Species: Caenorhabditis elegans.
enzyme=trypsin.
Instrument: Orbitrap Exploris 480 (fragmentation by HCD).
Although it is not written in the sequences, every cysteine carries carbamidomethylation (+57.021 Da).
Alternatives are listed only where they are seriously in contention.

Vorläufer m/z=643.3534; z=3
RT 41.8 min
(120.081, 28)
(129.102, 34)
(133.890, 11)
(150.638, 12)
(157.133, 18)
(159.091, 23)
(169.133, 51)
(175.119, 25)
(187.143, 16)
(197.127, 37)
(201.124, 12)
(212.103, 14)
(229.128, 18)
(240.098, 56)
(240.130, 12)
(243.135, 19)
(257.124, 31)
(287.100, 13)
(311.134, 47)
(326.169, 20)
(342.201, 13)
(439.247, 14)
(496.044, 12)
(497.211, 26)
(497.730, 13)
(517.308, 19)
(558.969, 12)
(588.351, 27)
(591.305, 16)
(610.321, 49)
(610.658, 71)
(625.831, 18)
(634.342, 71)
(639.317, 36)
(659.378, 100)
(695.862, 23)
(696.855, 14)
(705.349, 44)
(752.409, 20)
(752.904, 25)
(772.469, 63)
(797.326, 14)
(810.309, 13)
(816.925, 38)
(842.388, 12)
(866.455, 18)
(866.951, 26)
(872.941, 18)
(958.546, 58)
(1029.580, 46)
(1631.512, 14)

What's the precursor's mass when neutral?
1927.038 Da, i.e. (m/z − 1.00728) × 3.

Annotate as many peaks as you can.
y1 +R 175.119; y5 591.305; y6 +N 705.349; y11^2+ 639.317; y12^2+ +L 695.862; y13^2+ +L 752.409; y14^2+ +E 816.925; y15^2+ +V 866.455; y16^3+ +P 610.321; b2 +VP 197.127; a2 169.133; int(PVE) 326.169; int(VEL) 342.201; y16^3+ iso1 610.658; y15^2+ iso1 866.951

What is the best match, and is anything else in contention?
VPVELLSDEKINEISSR, 90%